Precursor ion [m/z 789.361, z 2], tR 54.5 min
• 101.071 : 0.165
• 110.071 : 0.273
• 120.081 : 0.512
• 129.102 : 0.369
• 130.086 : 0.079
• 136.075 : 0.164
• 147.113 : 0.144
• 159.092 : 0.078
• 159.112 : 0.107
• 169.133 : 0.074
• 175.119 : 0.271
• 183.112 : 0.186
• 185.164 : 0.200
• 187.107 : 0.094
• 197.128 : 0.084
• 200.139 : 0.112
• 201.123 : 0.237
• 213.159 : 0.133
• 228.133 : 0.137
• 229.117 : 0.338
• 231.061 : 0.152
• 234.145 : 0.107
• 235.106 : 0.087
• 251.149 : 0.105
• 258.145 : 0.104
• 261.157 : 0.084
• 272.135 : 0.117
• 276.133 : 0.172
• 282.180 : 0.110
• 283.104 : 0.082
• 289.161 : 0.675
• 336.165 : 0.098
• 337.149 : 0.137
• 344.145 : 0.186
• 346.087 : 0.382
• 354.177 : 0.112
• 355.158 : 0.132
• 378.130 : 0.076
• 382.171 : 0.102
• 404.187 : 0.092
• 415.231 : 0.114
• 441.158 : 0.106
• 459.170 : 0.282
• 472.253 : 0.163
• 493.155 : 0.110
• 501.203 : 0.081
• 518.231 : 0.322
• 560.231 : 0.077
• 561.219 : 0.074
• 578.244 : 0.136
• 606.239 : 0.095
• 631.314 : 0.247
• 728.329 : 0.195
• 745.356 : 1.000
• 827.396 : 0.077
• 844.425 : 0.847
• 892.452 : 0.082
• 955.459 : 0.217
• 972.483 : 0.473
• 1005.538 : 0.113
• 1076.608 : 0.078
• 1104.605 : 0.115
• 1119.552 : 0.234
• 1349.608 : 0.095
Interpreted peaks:
y6 745.36
y7 844.43
y2 289.16
imm F 120.08
y8 972.48
int. DDD 346.09
b2 229.12
y4 518.23
b4 459.17
y1 175.12
y5 631.31
a2 201.12
y9 1119.55
y8-NH3 955.46
y6-NH3 728.33
b3 344.15
int. FQ 276.13
imm Q 101.07
int. DD 231.06
int. QV 228.13
a5 578.24
y2-NH3 272.14
int. QV-CO 200.14
int. DDDF 493.16
b4-H2O 441.16
b5 606.24
y11 1349.61
y3 404.19
y4-NH3 501.20
y7-NH3 827.40
int. DDF 378.13
Potential peptides: {"LDDDFQVNLNDNR": 0.99}
Mods: none
Formula: C65H100N20O26
Calculated mass: 1576.7118 Da
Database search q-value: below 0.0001
Protein match: LD23562p (EG:8D8.4, Q8MR29)
Taxon: Drosophila melanogaster
Order not shown by the fragments: L1-D2

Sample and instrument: Taxon: Drosophila melanogaster. The proteins were cleaved with trypsin. The spectra come from Q Exactive, and fragmentation was by HCD.